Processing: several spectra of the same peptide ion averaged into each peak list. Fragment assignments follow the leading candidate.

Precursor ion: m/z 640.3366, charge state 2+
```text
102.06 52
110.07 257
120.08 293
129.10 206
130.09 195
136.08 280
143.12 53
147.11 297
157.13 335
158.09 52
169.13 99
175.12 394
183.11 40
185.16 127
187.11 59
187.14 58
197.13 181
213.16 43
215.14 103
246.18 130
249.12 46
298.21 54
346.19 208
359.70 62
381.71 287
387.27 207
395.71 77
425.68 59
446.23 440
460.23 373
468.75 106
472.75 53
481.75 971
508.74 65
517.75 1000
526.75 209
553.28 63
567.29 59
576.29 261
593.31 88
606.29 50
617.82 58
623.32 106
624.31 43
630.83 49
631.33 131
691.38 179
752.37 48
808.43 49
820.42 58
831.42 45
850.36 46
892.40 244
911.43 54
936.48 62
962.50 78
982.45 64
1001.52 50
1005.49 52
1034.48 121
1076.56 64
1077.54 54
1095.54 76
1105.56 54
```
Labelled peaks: 147.11: y1 +K, 246.18: y2 +V, 911.43: y9, 982.45: y10 +A, 1095.54: y11 +L, 298.21: b3 +AIL, 1034.48: b11, 129.10: y1-H2O, 130.09: y1-NH3, 1077.54: y11-H2O, 157.13: a2, 631.33: precursor-H2O++
Call: AILAAAGIAEDVK with a potassium ion in place of a proton (+37.956 Da); the site is not settled [good, 90%]
Taxon: Escherichia coli

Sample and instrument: Species sampled: Escherichia coli. Fragmentation | HCD.